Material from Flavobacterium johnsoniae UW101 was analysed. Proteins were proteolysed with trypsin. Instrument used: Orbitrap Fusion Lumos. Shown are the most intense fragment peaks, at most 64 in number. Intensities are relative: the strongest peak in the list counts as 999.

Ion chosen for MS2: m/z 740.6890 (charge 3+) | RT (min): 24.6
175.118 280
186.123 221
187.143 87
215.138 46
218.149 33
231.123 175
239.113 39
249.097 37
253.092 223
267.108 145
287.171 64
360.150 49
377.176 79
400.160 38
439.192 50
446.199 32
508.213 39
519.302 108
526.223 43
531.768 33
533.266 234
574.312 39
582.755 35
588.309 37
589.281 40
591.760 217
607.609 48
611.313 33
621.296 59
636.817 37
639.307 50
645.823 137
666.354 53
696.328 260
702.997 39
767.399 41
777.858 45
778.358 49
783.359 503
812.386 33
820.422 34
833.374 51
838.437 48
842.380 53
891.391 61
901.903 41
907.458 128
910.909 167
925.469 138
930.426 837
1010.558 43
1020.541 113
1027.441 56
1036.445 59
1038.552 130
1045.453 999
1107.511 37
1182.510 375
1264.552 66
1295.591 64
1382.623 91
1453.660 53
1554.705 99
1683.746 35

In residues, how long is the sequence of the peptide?
It has 20 residues.

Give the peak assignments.
y1+ 175.12, y3+ 377.18, y5+ 533.27, y6+ 696.33, y7+ 783.36, y8+ 930.43, y9+ 1045.45, y10+ 1182.51, y10++ 591.76, y11+ 1295.59, y12+ 1382.62, y13+ 1453.66, y14+ 1554.71, y14++ 777.86, y15+ 1683.75, y15++ 842.38, y16++ 910.91, y19+++ 703.00, b2+ 215.14, b6+ 666.35, b7+ 767.40, b8+ 838.44, b9+ 925.47, b10+ 1038.55, b11++ 588.31, b12++ 645.82, y3-NH3+ 360.15, y9-H2O+ 1027.44, y10-H2O++ 582.76, y15-H2O++ 833.37, y16-H2O++ 901.90, b5-H2O+ 519.30, b8-H2O+ 820.42, b9-H2O+ 907.46, b10-H2O+ 1020.54, b12-H2O++ 636.82, a2+ 187.14, a10+ 1010.56, internal GK 186.12, internal HE-CO 239.11, internal HE-H2O 249.10, internal HD 253.09, internal HE 267.11, internal TGK 287.17, internal HDF 400.16, internal HETA 439.19, y14++ M+1 778.36

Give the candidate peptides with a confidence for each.
LTGKHETASIHDFSYGVSDR
Estimated probability: 0.99